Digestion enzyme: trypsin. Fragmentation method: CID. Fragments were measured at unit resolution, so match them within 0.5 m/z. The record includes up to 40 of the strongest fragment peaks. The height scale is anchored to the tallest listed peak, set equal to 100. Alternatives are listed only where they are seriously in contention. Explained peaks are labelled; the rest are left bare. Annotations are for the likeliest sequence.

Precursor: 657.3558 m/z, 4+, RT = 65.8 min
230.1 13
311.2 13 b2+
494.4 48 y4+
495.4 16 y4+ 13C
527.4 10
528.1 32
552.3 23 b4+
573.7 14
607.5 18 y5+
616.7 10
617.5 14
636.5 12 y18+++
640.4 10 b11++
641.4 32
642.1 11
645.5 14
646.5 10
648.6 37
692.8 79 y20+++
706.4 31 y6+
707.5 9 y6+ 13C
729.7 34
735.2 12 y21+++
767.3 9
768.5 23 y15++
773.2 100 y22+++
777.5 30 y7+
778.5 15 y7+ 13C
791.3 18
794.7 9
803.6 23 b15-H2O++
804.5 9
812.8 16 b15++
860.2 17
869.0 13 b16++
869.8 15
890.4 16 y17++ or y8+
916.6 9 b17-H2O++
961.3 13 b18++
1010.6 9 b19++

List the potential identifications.
YM(ox)LQPAKDQSTDGATLLAVLPIHK
Confidence in the match: fairly confident

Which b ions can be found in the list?
b2, b4, b11, b15, b16, b18 and b19.

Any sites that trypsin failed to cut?
The enzyme failed to cut after K7, giving a count of 1.

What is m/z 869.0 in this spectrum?
m/z 869.0 is identified as b16++, representing the first 16 residues (YMLQPAKDQSTDGATL), charge 2+.

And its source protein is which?
G-protein coupled receptors family 3 profile domain-containing protein (A0A8W8K829), residues 15 to 38.